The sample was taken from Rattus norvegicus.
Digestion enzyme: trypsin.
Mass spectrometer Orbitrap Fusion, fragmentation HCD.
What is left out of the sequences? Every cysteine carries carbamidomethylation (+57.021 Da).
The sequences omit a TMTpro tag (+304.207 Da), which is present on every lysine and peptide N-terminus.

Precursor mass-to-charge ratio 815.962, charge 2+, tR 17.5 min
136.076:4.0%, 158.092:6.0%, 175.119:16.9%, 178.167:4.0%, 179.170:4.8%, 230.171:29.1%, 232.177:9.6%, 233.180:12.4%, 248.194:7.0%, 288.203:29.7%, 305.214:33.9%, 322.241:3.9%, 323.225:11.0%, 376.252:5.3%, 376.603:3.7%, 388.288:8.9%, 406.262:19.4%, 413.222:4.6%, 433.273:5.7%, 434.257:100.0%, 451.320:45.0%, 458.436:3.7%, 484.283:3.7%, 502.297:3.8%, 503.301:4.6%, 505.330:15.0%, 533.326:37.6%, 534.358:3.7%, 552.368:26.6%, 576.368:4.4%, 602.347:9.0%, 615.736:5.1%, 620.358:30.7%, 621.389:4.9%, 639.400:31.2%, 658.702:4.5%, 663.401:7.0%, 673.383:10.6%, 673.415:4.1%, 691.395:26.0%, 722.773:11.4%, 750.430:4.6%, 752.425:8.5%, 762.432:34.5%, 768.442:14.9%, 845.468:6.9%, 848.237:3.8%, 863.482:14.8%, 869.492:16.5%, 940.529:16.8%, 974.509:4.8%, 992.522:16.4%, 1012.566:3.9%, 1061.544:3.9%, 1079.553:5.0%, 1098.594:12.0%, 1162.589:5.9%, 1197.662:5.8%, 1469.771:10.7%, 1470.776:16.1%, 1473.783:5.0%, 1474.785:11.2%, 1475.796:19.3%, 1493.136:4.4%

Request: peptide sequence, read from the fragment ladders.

Precursor: m/z 815.962; charge: 2+; neutral mass: 1629.909 Da.

y ions read from the C-terminal end; the starting point is water plus a proton (19.018):
y1 451.320: +432.302 = K(+304.21)
y2 552.368: +101.048 = T
y3 639.400: +87.032 = S
y4 768.442: +129.042 = E
y5 869.492: +101.050 = T
y6 940.529: +71.037 = A
y8 1098.594: +158.065 = a gap that could be A + S, or G + T
y9 1197.662: +99.068 = V
Beyond the last y ion, up to the whole peptide (MH+): 433.25 = E with the terminal +304.21

b-ion ladder, read starting at the N-terminus, from a single proton (1.007):
b1 434.257: +433.250 = E with the terminal +304.21
b2 533.326: +99.069 = V
b3 620.358: +87.032 = S
b4 691.395: +71.037 = A
b5 762.432: +71.037 = A
b6 863.482: +101.050 = T
b7 992.522: +129.040 = E
b8 1079.553: +87.031 = S
Going from the last b ion to the whole peptide (MH+ minus water): 533.35 = a gap that could be K(+304.21) + T

Peptide match EVSAATESTK; calc. mass 1629.907 Da.

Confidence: 99%
What each peak is: 305.214 -> tag ion, 406.262 -> a_1, 434.257 -> b_1, 451.320 -> y_1, 505.330 -> a_2, 533.326 -> b_2, 534.358 -> y_2-H2O, 552.368 -> y_2, 602.347 -> b_3-H2O, 620.358 -> b_3, 621.389 -> y_3-H2O, 639.400 -> y_3, 663.401 -> a_4, 673.383 -> b_4-H2O, 691.395 -> b_4, 750.430 -> y_4-H2O, 762.432 -> b_5, 768.442 -> y_4, 845.468 -> b_6-H2O, 863.482 -> b_6, 869.492 -> y_5, 940.529 -> y_6, 974.509 -> b_7-H2O, 992.522 -> b_7, 1061.544 -> b_8-H2O, 1079.553 -> b_8, 1098.594 -> y_8, 1162.589 -> b_9-H2O, 1197.662 -> y_9